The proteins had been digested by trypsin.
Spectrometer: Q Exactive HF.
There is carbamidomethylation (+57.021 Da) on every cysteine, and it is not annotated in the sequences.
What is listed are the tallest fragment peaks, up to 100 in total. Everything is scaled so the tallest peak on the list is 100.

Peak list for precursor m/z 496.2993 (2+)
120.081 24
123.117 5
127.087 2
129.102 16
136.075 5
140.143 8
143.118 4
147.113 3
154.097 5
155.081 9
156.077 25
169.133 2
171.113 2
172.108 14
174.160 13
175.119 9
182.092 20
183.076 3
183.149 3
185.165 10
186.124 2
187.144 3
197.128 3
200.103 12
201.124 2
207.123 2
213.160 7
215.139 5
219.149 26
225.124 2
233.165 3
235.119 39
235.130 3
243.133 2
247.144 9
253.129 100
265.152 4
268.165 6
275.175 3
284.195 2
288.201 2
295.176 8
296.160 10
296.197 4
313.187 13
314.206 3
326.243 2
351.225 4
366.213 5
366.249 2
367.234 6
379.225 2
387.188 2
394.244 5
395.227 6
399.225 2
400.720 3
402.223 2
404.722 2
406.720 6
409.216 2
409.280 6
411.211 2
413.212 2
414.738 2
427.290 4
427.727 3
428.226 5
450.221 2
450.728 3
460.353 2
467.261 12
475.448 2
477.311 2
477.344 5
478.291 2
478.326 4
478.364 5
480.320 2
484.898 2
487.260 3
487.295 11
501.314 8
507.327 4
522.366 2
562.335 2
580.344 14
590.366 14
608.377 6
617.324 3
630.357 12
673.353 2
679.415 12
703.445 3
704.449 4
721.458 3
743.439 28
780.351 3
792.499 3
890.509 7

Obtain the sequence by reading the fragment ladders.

Precursor: m/z 496.2993; charge: 2+; neutral mass: 990.584 Da.

y ions in order from the C-terminus, measured from water plus a proton (19.018):
y1 156.077: +137.059 = H
y2 253.129: +97.052 = P
y3 366.213: +113.084 = L/I
y4 467.261: +101.048 = T
y5 580.344: +113.083 = L/I
y6 679.415: +99.071 = V
y7 792.499: +113.084 = L/I
From the end of the y ladder to the whole peptide (MH+): 199.09 = a gap consistent with A + Q

For the b series, read from the N-terminus and start from a proton (1.007):
b2 200.103: +199.096 = a gap consistent with A + Q
b3 313.187: +113.084 = L/I

These singly charged ions give only part of the sequence: {199.096}LVLTLPH. Leu and Ile weigh the same, so both are written L.

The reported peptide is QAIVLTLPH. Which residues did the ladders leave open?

QA accounts for the 199.096 gap (calc. 199.096).
The peptide's calculated mass is 990.586 Da.

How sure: 99%
Annotation:
156.077: y1
253.129: y2
366.213: y3
467.261: y4
580.344: y5
679.415: y6
792.499: y7
200.103: b2
313.187: b3
235.119: y2-H2O
562.335: y5-H2O
182.092: b2-H2O
183.076: b2-NH3
295.176: b3-H2O
296.160: b3-NH3
394.244: b4-H2O
395.227: b4-NH3
507.327: b5-H2O
608.377: b6-H2O
721.458: b7-H2O
172.108: a2
487.295: precursor-H2O^2
185.165: int(IV-CO)
187.144: int(LT-CO)
197.128: int(LT-H2O)
213.160: int(IV)
215.139: int(LT)
284.195: int(AIV)
296.197: int(VLT-H2O)
314.206: int(VLT)
326.243: int(IVL)
427.290: int(IVLT)